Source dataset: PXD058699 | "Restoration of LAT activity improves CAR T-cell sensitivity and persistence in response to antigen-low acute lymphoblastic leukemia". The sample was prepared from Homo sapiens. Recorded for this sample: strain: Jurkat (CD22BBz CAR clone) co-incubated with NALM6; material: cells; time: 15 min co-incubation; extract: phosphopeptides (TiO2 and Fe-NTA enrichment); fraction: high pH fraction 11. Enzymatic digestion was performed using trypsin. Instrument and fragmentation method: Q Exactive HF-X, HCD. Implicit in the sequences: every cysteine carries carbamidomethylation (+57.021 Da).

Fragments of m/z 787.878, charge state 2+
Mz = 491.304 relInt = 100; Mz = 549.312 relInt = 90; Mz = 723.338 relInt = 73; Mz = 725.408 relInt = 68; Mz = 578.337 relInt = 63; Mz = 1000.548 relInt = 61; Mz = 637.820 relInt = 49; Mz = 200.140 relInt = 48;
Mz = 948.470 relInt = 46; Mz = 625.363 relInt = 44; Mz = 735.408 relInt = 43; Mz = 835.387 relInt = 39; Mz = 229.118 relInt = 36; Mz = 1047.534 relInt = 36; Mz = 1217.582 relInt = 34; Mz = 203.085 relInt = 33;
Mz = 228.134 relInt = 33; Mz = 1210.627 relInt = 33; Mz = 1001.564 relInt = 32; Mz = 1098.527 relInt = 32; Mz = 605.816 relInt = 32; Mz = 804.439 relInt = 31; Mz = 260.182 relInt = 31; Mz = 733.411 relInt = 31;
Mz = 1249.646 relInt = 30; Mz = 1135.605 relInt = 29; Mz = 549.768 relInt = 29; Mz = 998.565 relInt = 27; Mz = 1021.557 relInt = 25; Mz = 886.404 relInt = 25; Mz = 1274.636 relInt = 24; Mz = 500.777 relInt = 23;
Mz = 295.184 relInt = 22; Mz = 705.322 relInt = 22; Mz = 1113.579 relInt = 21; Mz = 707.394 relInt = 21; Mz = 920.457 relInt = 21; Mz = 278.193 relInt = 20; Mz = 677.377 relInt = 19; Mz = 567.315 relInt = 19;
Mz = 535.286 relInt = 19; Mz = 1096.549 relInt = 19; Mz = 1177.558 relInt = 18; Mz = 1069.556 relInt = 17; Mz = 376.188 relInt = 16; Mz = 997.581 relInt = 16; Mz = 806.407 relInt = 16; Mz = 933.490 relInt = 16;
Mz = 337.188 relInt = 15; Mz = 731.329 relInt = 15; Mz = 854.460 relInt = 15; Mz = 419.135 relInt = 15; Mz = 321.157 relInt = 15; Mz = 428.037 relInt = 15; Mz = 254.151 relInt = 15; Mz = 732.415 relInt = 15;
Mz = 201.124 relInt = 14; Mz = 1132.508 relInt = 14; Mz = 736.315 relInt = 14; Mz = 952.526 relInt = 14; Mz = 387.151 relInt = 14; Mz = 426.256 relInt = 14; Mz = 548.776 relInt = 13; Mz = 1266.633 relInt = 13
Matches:
1) NLNNS[Phospho]NLFSPVNR[Label:13C(6)]	99%
Calculated monoisotopic mass: 1573.7345 Da; Intensity explained: 24%; Bonds covered: 6 of 12; Source protein: Nuclear pore complex protein Nup98-Nup96 (NUP98, P52948); Protein's organism: Homo sapiens; Precursor neutral mass: 1573.741 Da
Annotation: [(200.14, "a(2)"), (228.13, "b(2)"), (295.18, "y(2)"), (491.30, "y(4)"), (578.34, "y(5)"), (707.39, "y(6)-H2O"), (725.41, "y(6)"), (952.53, "y(8)"), (1021.56, "y(9)-H3PO4"), (1135.61, "y(10)-H3PO4"), (1249.65, "y(11)-H3PO4")]